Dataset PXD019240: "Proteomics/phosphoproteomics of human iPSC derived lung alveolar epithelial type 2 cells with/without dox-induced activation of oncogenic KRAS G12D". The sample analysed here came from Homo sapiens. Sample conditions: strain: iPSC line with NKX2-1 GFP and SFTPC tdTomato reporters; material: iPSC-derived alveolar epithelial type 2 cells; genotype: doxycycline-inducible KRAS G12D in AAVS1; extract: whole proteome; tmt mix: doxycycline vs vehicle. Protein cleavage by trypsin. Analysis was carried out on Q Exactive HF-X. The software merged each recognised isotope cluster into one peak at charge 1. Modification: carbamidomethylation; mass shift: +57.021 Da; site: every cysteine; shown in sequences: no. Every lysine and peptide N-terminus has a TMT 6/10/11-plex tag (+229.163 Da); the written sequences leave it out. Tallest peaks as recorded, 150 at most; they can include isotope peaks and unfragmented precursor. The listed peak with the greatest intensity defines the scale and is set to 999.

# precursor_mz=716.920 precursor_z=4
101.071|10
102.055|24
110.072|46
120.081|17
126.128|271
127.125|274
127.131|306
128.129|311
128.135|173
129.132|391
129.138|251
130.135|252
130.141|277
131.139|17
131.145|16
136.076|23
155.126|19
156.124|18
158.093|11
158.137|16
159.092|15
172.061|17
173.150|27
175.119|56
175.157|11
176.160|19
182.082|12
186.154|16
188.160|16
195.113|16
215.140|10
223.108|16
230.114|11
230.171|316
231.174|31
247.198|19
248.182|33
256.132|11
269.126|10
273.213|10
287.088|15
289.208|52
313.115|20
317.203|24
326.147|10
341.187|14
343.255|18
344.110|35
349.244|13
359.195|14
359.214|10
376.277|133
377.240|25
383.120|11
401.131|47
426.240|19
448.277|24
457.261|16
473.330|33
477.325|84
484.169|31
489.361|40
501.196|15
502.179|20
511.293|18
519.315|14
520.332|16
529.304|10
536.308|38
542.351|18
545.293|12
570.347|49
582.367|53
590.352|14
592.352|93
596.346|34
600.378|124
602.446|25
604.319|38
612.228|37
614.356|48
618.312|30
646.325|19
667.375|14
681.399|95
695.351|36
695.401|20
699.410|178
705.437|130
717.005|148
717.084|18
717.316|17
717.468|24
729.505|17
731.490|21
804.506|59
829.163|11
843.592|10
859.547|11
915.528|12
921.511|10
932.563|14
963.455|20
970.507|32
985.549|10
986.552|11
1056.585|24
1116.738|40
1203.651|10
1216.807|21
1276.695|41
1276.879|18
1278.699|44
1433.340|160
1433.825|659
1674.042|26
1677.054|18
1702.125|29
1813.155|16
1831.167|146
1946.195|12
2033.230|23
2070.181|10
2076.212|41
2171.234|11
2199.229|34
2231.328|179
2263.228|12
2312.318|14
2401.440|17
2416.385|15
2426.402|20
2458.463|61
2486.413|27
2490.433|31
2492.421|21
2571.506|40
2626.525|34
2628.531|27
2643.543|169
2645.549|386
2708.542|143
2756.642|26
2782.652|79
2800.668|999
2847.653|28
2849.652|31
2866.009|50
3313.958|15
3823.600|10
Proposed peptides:
#1 SM[+15.9949]GLPTSDEQKKQEILK | 90%
Chemical formula: C114[13C]16H222N26[15N]4O38S
Calculated mass: 2863.6500 Da
Protein match: Nuclear migration protein nudC (NUDC, Q9Y266)
Taxon: Homo sapiens
Assigned peaks:
101.07 → imm. Q
102.06 → imm. E
126.13 → reporter ion
127.13 → reporter ion
127.13 → reporter ion
128.13 → reporter ion
128.14 → reporter ion
129.13 → reporter ion
129.14 → reporter ion
130.14 → reporter ion
130.14 → reporter ion
131.14 → reporter ion
131.15 → reporter ion
230.17 → whole tag
231.17 → whole tag isotope
289.21 → a1
317.20 → b1
376.28 → y1
457.26 → b3-CH4SO
489.36 → y2
570.35 → b4-CH4SO
602.45 → y3
731.49 → y4
859.55 → y5
970.51 → b8-CH4SO
1216.81 → y6
1702.13 → y8
1813.16 → y9-H2O
1831.17 → y9
1946.20 → y10
2033.23 → y11
2070.18 → b13-CH4SO
2199.23 → b14-CH4SO
2231.33 → y13
2263.23 → b14
2312.32 → b15-CH4SO
2401.44 → y15